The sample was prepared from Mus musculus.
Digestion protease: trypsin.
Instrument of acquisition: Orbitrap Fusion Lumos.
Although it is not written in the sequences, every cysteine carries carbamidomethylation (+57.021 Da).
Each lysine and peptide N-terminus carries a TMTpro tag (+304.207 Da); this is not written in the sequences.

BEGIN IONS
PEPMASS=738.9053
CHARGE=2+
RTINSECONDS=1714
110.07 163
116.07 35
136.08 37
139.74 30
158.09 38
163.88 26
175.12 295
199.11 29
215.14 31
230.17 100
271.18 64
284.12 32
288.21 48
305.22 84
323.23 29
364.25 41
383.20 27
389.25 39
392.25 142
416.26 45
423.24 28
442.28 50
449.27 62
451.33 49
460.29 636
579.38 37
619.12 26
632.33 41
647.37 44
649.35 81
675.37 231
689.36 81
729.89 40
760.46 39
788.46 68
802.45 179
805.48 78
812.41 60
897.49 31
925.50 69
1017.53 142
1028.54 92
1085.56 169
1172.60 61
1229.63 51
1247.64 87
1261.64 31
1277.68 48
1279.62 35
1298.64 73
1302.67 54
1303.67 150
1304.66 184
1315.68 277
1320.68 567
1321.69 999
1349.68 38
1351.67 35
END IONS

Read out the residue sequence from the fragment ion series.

The precursor at m/z 738.9053 with charge 2+ has a neutral mass of 1475.796 Da.

The y-ion series, read from the C-terminus, with a start of 19.018 (water plus a proton):
y1 175.12: +156.10 = R
y2 288.21: +113.09 = L/I
y3 389.25: +101.04 = T
y4 460.29: +71.04 = A
y6 632.33: +172.04 = a gap, perhaps D + G
y7 689.36: +57.03 = G
y8 802.45: +113.09 = L/I
y10 1028.54: +226.09 = a gap, perhaps E + P
y11 1085.56: +57.02 = G
Beyond the last y ion, up to the whole peptide (MH+): 391.24 = S with the terminal +304.21

In the b series, reading runs from the N-terminus and begins at a proton (1.007):
b1 392.25: +391.24 = S with the terminal +304.21
b2 449.27: +57.02 = G
b4 675.37: +226.10 = a gap, perhaps E + P
b5 788.46: +113.09 = L/I
b(n) 1017.53: +229.07 = a gap, perhaps D + N

These singly charged ions give only part of the sequence: SG<gap 226.10>LG<gap 172.04>ATLR. L = Leu or Ile.

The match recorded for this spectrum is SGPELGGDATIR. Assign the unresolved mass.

PE accounts for the 226.10 gap (calc. 226.095).
GD accounts for the 172.04 gap (calc. 172.048).
The whole peptide comes to 1475.790 Da, against 1475.796 measured.

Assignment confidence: firm
Labelled peaks:
158.09 → y1-NH3
175.12 → y1
271.18 → y2-NH3
284.12 → internal-GPE
288.21 → y2
305.22 → whole tag
364.25 → a1
389.25 → y3
392.25 → b1
442.28 → y4-H2O
449.27 → b2
460.29 → y4
632.33 → y6
647.37 → a4
675.37 → b4
689.36 → y7
729.89 → prec-H2O++
760.46 → a5
788.46 → b5
802.45 → y8
1017.53 → b8
1028.54 → y10
1085.56 → y11
Probable co-eluting peptide: ESQYLMESHPEQK (3+, m/z 738.72): y1 451.33, b3 649.35, y4 805.48, b4 812.41, b5 925.50